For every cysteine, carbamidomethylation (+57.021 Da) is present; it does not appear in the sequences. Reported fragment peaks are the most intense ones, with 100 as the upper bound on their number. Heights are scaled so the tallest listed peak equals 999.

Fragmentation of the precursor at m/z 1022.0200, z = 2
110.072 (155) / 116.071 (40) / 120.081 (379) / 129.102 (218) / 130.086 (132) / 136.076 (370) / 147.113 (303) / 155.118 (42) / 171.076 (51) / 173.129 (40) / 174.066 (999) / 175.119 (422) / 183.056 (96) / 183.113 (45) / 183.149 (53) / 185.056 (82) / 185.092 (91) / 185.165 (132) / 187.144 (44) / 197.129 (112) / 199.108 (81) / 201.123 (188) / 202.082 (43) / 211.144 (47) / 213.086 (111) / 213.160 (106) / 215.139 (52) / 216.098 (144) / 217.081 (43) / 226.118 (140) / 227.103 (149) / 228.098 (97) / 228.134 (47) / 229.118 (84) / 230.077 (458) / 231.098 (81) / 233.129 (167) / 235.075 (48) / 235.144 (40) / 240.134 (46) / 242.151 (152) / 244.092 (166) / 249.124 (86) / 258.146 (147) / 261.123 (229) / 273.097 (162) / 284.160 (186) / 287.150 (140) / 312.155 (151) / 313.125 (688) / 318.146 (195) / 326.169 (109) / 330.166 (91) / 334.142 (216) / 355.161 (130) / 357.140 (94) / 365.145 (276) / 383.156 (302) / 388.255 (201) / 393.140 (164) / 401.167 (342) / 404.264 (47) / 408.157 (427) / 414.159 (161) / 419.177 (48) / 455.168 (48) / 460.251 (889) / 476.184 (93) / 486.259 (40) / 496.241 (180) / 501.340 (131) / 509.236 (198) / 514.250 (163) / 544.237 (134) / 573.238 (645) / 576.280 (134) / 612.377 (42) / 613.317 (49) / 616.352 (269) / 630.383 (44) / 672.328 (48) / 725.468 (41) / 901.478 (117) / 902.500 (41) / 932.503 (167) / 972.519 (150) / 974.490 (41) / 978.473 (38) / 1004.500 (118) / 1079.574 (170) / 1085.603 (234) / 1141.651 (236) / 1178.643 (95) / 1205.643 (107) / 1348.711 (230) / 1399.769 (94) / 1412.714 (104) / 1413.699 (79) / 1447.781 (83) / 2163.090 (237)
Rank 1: ETTSIVSM(ox)VFSQSEILQK - high, 99%
Mods: oxidation on M8
Mass error: +0.6 ppm
Share of listed intensity explained: 20%
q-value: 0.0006
Observed mass: 2042.025 Da
Peak identities:
y1: 147.11
y3: 388.26
y4: 501.34
y5: 630.38
y8: 932.50
y9: 1079.57
y10: 1178.64
y12: 1412.71
b2: 231.10
b4: 419.18
y1-H2O: 129.10
y1-NH3: 130.09
y2-NH3: 258.15
y5-H2O: 612.38
y12-CH4SO: 1348.71
y13-CH4SO: 1447.78
b2-H2O: 213.09
b4-H2O: 401.17
b5-H2O: 514.25
b6-H2O: 613.32
F immonium: 120.08

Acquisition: The study's record names Spodoptera frugiperda and Trichoplusia ni. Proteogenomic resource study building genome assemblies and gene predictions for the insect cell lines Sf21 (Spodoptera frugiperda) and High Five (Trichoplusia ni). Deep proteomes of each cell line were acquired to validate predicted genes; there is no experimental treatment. Experimental condition: strain: Sf21; material: cells; extract: tryptic peptides, high pH reversed-phase prefractionated; method: MaxQuant Andromeda peak list, HCD FTMS. Proteolysis was carried out with trypsin. Note that fragments of known charge are reported as if singly charged.